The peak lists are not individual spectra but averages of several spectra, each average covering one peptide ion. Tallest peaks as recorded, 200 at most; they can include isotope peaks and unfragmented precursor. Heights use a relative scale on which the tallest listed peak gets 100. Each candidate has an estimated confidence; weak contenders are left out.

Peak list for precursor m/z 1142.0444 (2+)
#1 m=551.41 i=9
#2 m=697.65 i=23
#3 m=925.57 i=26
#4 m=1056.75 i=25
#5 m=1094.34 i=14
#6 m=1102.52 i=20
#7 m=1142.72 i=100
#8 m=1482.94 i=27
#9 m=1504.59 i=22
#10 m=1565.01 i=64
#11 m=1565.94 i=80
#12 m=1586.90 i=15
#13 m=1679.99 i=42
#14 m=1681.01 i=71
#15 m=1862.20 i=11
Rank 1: DVFAGIDPDLDAQ(deam)VEFGAFQK
ID confidence: probable
Alternatives: DVFAGIDPDLDAQVEFGAFQ(deam)K - outside chance
Modified residues: deamidation on Q13 | Molecular formula: C104H151N23O35 | Matched intensity: 41% | From protein: Photosystem II CP47 reaction center protein (psbB, P56777) | Species: Arabidopsis thaliana
Assigned peaks for the first candidate: 697.65: y(6) | 925.57: y(8) | 1565.94: y(14) | 1586.90: b(15) | 1681.01: y(15) | 1862.20: b(18)

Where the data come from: In terms of species, the sample is from Arabidopsis thaliana. Method used for fragmentation: CID. Fragment m/z values are accurate only to about 0.5.